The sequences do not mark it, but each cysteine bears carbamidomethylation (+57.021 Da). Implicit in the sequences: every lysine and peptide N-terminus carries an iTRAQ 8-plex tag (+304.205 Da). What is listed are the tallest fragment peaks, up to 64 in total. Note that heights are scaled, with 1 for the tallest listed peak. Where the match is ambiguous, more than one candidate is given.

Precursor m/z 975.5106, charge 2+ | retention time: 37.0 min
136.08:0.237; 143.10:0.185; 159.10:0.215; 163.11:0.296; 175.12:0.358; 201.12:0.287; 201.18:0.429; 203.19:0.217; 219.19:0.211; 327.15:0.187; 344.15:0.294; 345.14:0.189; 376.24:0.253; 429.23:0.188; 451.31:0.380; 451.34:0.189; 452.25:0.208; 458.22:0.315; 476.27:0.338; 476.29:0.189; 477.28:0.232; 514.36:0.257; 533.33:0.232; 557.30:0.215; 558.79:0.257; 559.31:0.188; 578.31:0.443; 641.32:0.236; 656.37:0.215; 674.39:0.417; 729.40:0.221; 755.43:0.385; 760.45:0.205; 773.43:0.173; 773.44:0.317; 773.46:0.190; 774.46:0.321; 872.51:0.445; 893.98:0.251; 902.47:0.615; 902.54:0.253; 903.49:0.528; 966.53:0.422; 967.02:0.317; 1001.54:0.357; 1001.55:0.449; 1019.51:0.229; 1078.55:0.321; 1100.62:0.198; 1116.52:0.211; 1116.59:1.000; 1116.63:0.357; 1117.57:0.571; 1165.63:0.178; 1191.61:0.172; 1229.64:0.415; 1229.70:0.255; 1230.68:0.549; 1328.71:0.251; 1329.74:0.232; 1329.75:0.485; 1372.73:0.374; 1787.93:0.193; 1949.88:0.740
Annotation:
872.51  y8
578.31  b3
966.53  p-H2O++
1372.73  y13
175.12  y1
1078.55  b8
967.02  p-NH3++
514.36  y4
376.24  b1
1100.62  y10
Ranking: {"ASDSANLDSAAELLIR": 0.90}
Explained intensity: 17% | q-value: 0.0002 | Neutral mass: 1949.007 Da

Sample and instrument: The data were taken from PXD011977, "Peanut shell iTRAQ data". The sample under study is from Arachis hypogaea. Recorded for this sample: run type: fraction series; material: shell; extract: high-pH reversed-phase peptide fraction; itraq channels: mixed treatment conditions. The proteins had been digested by trypsin. These spectra were measured on TripleTOF 5600.